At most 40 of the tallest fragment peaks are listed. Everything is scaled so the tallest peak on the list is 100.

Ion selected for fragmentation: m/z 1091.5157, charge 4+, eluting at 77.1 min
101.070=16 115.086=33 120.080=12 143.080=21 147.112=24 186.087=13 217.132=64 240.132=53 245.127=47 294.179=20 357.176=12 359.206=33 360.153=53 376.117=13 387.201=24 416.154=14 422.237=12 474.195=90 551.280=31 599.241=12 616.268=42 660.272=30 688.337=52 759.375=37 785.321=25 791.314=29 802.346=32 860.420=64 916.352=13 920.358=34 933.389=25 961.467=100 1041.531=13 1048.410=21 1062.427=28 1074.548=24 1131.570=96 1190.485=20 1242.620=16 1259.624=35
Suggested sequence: AAPFNN[Deamidated]WMEGAMEDLQDTFIVHTIEEIQGLTTAHEQFK [0.55] or AAPFN[Deamidated]NWMEGAMEDLQDTFIVHTIEEIQGLTTAHEQFK [0.45]
Peak annotations (first sequence): y8 (961.467); y10 (1131.570); int(PFNN[Deamidated]) (474.195); y7 (860.420); int(PF-CO) (217.132); b3 (240.132); y5 (688.337); int(PF) (245.127); b6 (616.268); y6 (759.375); y11 (1259.624); a4 (359.206); a2 (115.086); b7 (802.346); y4 (551.280); int(PFNN[Deamidated]W) (660.272); int(PFNN[Deamidated]WM) (791.314); b9 (1062.427); b8 (933.389); b7-NH3 (785.321); y9 (1074.548); y1 (147.112); b4 (387.201); b2 (143.080); b11 (1190.485); y2 (294.179); Q immonium (101.070); int(NN[Deamidated]W) (416.154); b8-NH3 (916.352); int(QG) (186.087); int(MED) (376.117); b6-NH3 (599.241); int(DLQ) (357.176); F immonium (120.080); y3 (422.237)

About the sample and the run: The sample derives from Homo sapiens. Digestion was done with trypsin. Fragmentation by HCD.